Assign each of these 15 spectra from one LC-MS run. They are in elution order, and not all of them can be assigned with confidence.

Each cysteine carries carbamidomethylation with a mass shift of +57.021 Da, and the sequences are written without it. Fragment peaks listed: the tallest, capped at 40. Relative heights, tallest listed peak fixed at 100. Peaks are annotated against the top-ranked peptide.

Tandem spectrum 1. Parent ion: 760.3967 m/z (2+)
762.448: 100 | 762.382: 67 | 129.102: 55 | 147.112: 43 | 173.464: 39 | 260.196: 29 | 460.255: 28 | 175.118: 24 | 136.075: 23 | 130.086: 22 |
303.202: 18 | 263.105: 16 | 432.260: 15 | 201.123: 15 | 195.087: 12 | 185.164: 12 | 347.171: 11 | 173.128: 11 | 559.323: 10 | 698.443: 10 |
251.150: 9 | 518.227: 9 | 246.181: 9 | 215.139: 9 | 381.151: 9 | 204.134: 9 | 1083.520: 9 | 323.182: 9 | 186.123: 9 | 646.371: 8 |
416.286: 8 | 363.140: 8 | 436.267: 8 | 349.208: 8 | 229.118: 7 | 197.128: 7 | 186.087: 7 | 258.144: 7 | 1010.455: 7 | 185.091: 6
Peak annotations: y1 = 147.112, y2 = 260.196, y9 = 1083.520, b2 = 186.123, b3 = 323.182, b4 = 436.267, y1-H2O = 129.102, y1-NH3 = 130.086, b6-H2O = 646.371, Imm-Y = 136.075
Shortlist:
1. KGHIDIYESTDLK isolated at M+1 [0.80]
Measured neutral mass: 1518.779 Da (M+1 peak)

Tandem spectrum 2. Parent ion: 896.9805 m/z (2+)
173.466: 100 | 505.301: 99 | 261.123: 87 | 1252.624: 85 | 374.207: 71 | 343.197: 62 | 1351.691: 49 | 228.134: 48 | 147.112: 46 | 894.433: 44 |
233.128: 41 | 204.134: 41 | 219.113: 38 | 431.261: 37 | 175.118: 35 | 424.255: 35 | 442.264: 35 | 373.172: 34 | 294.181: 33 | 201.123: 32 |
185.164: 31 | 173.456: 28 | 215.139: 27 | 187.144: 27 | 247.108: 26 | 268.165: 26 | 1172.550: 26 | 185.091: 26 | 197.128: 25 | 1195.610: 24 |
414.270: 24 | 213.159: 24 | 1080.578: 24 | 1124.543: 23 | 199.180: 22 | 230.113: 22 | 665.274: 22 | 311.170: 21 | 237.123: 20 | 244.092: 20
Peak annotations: y1 = 147.112, y2 = 204.134, y4 = 431.261, y10 = 1080.578, y11 = 1195.610, y12 = 1252.624, y13 = 1351.691, b4 = 343.197, b5 = 442.264, b3-H2O = 268.165, b5-H2O = 424.255, a5 = 414.270
Shortlist:
1. ATIGVVGN[Deamidated]GDHNLINLGK [0.85]
Mods: deamidation on N8
Chemical formula: C77H129N23O26
Intensity explained: 32%
Measured neutral mass: 1791.946 Da
Order taken from the database: A1-G4, G9-I14, N15-L16

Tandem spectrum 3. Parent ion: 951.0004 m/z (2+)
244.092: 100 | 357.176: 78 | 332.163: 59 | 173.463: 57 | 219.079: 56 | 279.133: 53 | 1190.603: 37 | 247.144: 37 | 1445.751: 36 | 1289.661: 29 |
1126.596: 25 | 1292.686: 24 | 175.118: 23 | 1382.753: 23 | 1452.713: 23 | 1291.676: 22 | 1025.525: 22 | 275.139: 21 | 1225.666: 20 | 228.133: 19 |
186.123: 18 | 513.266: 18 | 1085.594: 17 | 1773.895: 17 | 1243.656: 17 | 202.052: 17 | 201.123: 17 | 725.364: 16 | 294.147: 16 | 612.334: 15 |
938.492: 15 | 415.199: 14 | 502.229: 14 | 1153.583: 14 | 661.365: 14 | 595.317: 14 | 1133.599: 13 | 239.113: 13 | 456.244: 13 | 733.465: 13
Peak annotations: none
Shortlist: unknown
Measured neutral mass: 1899.986 Da

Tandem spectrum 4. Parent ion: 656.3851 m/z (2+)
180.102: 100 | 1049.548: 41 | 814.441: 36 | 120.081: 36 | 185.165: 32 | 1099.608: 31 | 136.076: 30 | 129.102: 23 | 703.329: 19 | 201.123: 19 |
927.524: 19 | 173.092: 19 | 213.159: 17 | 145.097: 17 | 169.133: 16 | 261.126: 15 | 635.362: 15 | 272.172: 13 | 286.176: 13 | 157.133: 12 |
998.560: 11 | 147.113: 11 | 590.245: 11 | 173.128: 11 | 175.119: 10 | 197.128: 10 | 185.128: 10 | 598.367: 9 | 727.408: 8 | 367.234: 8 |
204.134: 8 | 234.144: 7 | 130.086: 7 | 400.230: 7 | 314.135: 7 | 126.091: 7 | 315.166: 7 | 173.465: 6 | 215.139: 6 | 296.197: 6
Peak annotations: y1 = 175.119, y2 = 272.172, y5 = 598.367, y6 = 727.408, y7 = 814.441, y8 = 927.524, y9 = 998.560, y10 = 1099.608, b2 = 213.159, b3-H2O = 296.197, b4-H2O = 367.234, a2 = 185.165, internal-TAL = 286.176
Shortlist:
1. LVTALSELNVPR [0.99]
Mods: none
Chemical formula: C58H102N16O18
Intensity explained: 31%
Measured neutral mass: 1310.756 Da
Order taken from the database: L1-V2, L8-V10

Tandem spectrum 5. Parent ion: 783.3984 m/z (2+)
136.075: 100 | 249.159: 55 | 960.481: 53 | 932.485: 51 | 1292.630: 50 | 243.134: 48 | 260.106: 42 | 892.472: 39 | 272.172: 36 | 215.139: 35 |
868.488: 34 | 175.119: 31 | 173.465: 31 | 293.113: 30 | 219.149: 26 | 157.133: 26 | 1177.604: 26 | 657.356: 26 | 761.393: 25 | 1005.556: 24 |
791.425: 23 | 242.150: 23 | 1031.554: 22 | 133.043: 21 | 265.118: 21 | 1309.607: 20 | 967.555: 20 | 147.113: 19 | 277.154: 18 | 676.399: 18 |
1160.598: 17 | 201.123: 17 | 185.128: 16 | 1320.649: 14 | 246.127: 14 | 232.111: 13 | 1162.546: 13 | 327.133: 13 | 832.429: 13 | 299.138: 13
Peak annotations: none
Shortlist: no peptide assigned
Measured neutral mass: 1564.782 Da

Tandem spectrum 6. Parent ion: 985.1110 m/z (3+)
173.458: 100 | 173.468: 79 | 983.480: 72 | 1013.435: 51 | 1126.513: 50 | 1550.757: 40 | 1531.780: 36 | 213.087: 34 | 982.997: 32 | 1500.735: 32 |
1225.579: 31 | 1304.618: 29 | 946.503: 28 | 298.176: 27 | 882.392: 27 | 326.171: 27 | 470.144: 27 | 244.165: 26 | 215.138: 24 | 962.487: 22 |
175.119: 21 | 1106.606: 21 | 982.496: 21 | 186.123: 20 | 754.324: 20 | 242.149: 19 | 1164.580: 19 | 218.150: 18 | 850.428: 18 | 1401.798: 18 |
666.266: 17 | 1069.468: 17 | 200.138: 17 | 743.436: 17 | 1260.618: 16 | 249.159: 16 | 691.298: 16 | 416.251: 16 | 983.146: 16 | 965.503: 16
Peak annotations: y6 = 754.324, y7 = 882.392, y8 = 1013.435, y9 = 1126.513, y10 = 1225.579, y13 = 1550.757, b2 = 215.138, b3-H2O = 298.176, internal-PDI = 326.171
Shortlist:
1. LTTCANAGDYSTM[Oxidation]PDIVLMQDNSYQK isolated at M+1 [0.90]
Mods: oxidation on M13
Chemical formula: C123H194N32O46S3
Intensity explained: 26%
Measured neutral mass: 2952.311 Da (M+1 peak)
Order taken from the database: L1-T2, T3-M13, P14-I16, D21-K26

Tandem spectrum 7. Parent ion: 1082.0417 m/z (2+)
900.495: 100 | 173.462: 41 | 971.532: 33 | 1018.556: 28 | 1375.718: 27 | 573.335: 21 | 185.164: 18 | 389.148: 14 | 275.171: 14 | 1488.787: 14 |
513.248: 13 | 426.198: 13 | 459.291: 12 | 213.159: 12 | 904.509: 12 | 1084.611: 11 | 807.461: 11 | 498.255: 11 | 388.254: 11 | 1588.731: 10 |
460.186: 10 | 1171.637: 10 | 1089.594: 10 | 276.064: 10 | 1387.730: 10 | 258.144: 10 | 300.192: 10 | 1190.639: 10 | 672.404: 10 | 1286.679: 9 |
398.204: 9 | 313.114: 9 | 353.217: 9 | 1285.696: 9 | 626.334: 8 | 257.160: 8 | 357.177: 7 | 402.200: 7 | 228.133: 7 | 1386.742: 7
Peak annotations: y2 = 275.171, y3 = 388.254, y4 = 459.291, y5 = 573.335, y6 = 672.404, y8 = 900.495, y9 = 971.532, y10 = 1084.611, y11 = 1171.637, y12 = 1286.679, y13 = 1387.730, b2 = 213.159, b3 = 300.192, y2-H2O = 257.160, y2-NH3 = 258.144, b4-H2O = 353.217, a2 = 185.164, internal-PMVNA = 513.248, internal-PMVNAL = 626.334
Shortlist:
1. IVSAGSCTTN[Deamidated]SLAPMVNALQK [0.75]
Measured neutral mass: 2162.069 Da

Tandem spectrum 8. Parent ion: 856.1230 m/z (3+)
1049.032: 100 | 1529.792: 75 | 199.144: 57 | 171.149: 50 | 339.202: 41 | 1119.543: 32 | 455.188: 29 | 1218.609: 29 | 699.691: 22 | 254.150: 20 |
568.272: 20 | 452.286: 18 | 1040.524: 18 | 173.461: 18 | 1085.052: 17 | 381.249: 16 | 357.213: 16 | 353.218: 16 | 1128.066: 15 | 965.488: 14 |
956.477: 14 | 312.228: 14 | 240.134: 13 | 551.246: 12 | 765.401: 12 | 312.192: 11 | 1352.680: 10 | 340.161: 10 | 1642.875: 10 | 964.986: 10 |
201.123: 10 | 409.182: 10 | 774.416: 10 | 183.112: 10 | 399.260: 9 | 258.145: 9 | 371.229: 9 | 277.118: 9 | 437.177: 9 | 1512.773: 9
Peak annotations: none
Shortlist: unassigned
Measured neutral mass: 2565.347 Da

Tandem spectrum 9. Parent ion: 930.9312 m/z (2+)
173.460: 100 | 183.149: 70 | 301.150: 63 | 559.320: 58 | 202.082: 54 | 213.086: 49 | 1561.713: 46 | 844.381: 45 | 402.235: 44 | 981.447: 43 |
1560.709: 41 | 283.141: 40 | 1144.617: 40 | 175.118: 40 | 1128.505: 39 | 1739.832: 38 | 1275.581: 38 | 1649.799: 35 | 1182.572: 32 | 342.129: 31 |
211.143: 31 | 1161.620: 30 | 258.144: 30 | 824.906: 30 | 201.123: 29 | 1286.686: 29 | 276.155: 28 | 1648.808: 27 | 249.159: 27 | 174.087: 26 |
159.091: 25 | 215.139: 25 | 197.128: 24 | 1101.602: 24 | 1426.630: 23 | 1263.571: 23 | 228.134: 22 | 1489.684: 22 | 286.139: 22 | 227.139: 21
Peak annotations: none
Shortlist: unidentified
Measured neutral mass: 1859.848 Da

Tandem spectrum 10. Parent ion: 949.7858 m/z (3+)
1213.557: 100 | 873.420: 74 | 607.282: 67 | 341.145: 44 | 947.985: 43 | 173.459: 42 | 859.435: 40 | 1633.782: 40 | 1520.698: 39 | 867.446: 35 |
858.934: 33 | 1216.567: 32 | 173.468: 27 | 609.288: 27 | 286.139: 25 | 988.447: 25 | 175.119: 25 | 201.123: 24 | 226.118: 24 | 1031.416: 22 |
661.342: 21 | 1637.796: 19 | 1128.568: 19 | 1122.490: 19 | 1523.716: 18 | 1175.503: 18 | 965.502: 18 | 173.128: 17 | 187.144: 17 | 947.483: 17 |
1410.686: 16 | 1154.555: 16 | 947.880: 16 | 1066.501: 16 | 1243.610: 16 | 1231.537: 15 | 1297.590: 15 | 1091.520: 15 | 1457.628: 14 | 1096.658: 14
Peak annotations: y1 = 175.119, y5 = 661.342, y7 = 873.420, y8 = 988.447, y10 = 1213.557, y10^2 = 607.282, b3 = 286.139, b10 = 965.502, b11 = 1128.568, b14 = 1520.698, b15 = 1633.782, internal-IS-CO = 173.128, internal-IS = 201.123, internal-PQ = 226.118, internal-PQD = 341.145
Shortlist:
1. GLDISGVSHVYNYDIPQDPDSYVHR isolated at M+1 [0.90]
Mods: none
Chemical formula: C126H184N34O42
Intensity explained: 50%
Measured neutral mass: 2846.336 Da (M+1 peak)
Order taken from the database: G1-D3, I4-V10, N12-D14, P16-Q17, P19-D20, S21-H24

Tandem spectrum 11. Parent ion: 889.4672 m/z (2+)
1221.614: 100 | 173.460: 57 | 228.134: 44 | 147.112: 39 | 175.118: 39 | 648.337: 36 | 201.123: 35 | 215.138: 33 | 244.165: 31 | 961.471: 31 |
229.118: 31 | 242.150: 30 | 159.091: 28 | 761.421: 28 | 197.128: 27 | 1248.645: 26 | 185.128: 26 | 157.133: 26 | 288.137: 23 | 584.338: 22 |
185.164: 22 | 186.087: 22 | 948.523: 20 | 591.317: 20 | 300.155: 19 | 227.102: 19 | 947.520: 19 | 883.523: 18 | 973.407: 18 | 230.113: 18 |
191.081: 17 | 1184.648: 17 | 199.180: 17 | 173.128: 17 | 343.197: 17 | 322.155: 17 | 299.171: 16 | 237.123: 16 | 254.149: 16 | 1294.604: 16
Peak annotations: y1 = 147.112, y5 = 591.317, y6 = 648.337, y7 = 761.421, y9 = 947.520, y12 = 1248.645, b3 = 288.137, y6-CH4SO = 584.338, y9-CH4SO = 883.523, y12-CH4SO = 1184.648, y9 iso1 = 948.523
Shortlist:
1. GMVQLSDVSVLGPM[Oxidation]VTK isolated at M+1 [0.85]
Mods: oxidation on M14
Chemical formula: C76H133N19O25S2
Intensity explained: 25%
Measured neutral mass: 1776.920 Da (M+1 peak)
Order taken from the database: G1-V3, Q4-L5, S6-V8, S9-V10, P13-T16

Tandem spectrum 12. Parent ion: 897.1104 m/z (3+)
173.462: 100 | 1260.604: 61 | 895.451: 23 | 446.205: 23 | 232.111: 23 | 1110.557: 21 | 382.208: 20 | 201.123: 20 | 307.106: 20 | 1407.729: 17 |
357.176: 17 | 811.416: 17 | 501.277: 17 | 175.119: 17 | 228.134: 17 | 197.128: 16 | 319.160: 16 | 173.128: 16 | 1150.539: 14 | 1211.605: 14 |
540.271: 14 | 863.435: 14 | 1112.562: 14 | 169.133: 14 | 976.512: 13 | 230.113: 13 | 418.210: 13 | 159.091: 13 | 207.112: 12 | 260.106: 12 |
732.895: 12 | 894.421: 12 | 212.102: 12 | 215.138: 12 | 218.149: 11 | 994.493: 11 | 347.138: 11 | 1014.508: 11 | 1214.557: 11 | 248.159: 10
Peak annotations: y2 = 248.159, y4 = 540.271, y7 = 811.416, y10 = 1110.557, y11 = 1211.605, y13 = 1407.729, b4 = 347.138, b5 = 446.205, y21-H2O^2 = 1112.562, b5-CH4SO = 382.208, a5 = 418.210
Shortlist:
1. GAAM[Oxidation]VPSEGTIYSPVTGEITVAYETK isolated at M+2 [0.90]
Mods: oxidation on M4
Chemical formula: C118H187N27O42S
Intensity explained: 24%
Measured neutral mass: 2688.309 Da (M+2 peak)
Order taken from the database: G1-M4, P6-S13, P14-V15, G17-I19, T20-A22, Y23-E24, T25-K26

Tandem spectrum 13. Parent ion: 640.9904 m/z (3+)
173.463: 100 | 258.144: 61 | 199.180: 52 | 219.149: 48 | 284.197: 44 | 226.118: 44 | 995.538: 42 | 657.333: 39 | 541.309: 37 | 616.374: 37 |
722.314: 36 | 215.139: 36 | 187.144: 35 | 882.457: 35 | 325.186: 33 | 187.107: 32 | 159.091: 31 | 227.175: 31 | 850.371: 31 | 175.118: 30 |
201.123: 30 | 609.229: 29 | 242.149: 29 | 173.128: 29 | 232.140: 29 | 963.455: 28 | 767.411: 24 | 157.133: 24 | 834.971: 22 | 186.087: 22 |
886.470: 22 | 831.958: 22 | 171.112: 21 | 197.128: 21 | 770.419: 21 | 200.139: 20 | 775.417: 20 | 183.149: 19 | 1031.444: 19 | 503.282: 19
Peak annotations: y1 = 175.118, y2 = 232.140, y5 = 609.229, y6 = 722.314, y7 = 850.371, y8 = 963.455, b2 = 186.087, b6 = 657.333
Shortlist:
1. ANPQVFNALLQIM[Oxidation]DDGR isolated at M+3 [0.99]
Mods: oxidation on M13
Chemical formula: C82H132N24O27S
Intensity explained: 19%
Measured neutral mass: 1919.949 Da (M+3 peak)
Order taken from the database: A1-N2, P3-F6, N7-L9, M13-D15

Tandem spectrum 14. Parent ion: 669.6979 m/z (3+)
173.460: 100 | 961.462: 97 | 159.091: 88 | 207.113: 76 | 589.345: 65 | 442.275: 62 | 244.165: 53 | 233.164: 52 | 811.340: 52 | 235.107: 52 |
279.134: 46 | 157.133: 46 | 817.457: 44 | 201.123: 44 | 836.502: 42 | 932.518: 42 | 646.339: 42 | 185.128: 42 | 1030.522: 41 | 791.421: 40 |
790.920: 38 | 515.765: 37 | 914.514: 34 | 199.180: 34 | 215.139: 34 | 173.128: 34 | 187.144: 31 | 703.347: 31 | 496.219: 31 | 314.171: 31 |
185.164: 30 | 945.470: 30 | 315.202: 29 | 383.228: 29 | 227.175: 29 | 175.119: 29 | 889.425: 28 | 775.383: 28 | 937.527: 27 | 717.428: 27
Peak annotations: y6 = 646.339, y7 = 775.383, y8 = 961.462, b7 = 717.428, b9 = 932.518, y2-NH3 = 201.123, b9-H2O = 914.514, internal-ELA = 314.171, Imm-W = 159.091
Shortlist:
1. KGGTFLLNTIWEGEELAK isolated at M+1 [0.85]
Mods: none
Chemical formula: C92H144N22O28
Intensity explained: 25%
Measured neutral mass: 2006.072 Da (M+1 peak)
Order taken from the database: K1-L7, N8-T9, G13-K18

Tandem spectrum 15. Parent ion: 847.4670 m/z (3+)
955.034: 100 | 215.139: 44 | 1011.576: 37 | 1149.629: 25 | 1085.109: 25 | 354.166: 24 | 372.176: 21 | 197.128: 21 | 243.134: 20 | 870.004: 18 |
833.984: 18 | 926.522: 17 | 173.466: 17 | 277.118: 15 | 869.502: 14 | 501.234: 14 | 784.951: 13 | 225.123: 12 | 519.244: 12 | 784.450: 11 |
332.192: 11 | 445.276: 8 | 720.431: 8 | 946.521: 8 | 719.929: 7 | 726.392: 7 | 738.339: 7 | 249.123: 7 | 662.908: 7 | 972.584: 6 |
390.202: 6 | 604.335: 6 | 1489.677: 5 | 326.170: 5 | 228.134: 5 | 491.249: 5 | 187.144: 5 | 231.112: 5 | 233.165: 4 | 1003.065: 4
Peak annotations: none
Shortlist: no reliable match
Measured neutral mass: 2539.379 Da

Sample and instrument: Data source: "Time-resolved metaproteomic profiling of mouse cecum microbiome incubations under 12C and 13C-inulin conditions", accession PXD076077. The proteins underwent trypsin digestion. The measurements used Orbitrap Fusion as the mass spectrometer and HCD for fragmentation.